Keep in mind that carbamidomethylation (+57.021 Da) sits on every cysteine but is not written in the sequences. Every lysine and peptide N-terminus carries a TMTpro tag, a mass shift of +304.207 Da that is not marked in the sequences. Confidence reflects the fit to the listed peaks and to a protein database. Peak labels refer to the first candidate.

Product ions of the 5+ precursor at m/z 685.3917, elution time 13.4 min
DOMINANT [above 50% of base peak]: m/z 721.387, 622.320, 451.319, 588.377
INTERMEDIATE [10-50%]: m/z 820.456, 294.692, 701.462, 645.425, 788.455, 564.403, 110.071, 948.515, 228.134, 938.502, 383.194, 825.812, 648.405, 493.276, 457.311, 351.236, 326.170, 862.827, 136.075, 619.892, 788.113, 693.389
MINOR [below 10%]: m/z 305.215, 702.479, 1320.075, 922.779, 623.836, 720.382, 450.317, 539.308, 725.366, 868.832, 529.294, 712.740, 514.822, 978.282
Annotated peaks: 451.319 is y1, 588.377 is y2, 294.692 is y2 2+, 701.462 is y3, 351.236 is y3 2+, 457.311 is y5 2+, 514.822 is y6 2+, 619.892 is y8 2+, 648.405 is y9 2+, 788.113 is y18 3+, 825.812 is y19 3+, 493.276 is b2, 622.320 is b3, 721.387 is b4, 820.456 is b5, 948.515 is b6, 693.389 is a4, 228.134 is int(VQ), 326.170 is int(PLD), 383.194 is int(GPLD), 110.071 is Imm-H, 305.215 is tag ion
Call: GMEVVQLNLSRPIEEQGPLDVIIHK - 0.99
Formula: C140[13C]14H258N36[15N]4O44S | Monoisotopic mass: 3421.9252 Da | Error: -0.9 ppm | Intensity explained: 73% | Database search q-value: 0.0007 | Protein: Inositol-tetrakisphosphate 1-kinase (ITPK1, Q13572) | Residues: 35-59 | Protein's organism: Homo sapiens | Precursor neutral mass: 3421.922 Da | Residues the ladder does not order: G1-M2, N8-Q16, P18-L19, V21-I22

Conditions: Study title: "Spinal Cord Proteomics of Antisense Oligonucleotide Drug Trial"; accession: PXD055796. This sample is of Homo sapiens origin. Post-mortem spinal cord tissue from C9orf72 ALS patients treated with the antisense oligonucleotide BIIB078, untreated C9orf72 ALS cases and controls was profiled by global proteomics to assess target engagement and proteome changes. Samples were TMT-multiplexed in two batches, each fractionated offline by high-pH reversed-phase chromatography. Sample details: run type: fraction series; material: spinal cord tissue; extract: high-pH reversed-phase peptide fraction; fraction: 06. Proteolysis: trypsin. Mass spectrometer: Orbitrap Astral. Fragmentation method: HCD.